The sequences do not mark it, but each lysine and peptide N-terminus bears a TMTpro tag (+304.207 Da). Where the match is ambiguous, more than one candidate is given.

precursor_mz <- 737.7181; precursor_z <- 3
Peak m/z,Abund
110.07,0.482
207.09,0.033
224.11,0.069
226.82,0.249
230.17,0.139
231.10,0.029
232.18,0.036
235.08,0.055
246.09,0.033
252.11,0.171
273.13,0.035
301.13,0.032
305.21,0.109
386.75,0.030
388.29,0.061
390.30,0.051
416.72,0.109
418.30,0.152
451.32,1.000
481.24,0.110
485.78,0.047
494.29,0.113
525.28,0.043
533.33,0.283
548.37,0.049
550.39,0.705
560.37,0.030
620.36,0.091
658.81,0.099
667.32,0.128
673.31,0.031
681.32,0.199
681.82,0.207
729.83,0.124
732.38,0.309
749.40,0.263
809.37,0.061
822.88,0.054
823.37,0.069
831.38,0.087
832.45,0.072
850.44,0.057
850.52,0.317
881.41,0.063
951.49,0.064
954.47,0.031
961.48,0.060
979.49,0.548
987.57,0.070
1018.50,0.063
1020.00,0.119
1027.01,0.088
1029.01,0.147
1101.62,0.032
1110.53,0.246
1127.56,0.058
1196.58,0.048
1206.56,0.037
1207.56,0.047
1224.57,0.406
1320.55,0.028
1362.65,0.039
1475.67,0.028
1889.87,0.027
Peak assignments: 451.32 y(1), 550.39 y(2), 987.57 y(5), 494.29 y(5)^2, 1101.62 y(6), 418.30 b(1), 533.33 b(2), 620.36 b(3), 749.40 b(4), 979.49 b(6), 1110.53 b(7), 1224.57 b(8), 681.32 b(9)^2, 1475.67 b(10), 831.38 b(11)^2, 485.78 y(5)-17^2, 961.48 b(6)-18, 1206.56 b(8)-18, 1207.56 b(8)-17, 729.83 b(10)-17^2, 822.88 b(11)-17^2, 390.30 a(1), 951.49 a(6), 1196.58 a(8), 224.11 int NH-28, 231.10 int ET, 246.09 int MN, 252.11 int NH, 273.13 int NW-28, 301.13 int NW, 110.07 immonium H, 305.21 tag ion, 681.82 b(9)^2 isotope, 823.37 b(11)-17^2 isotope
Candidate peptides:
  LDSETEMNHNWVK - 0.99
PTMs: only the fixed ones; Precursor mass error: +1.7 ppm; Share of listed intensity explained: 69%; Bonds covered: 11 of 12; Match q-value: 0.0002

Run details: Species: Bdellovibrio bacteriovorus HD100. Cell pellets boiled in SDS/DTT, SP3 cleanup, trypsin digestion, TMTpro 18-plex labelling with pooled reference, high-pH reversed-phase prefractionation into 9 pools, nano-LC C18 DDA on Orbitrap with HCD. Recorded for this sample: strain: HD100 and K-12 MG1655; material: cell pellet; genotype: wild type; medium: Ca/HEPES buffer. The sample was digested using trypsin. Spectra from Orbitrap Fusion Lumos.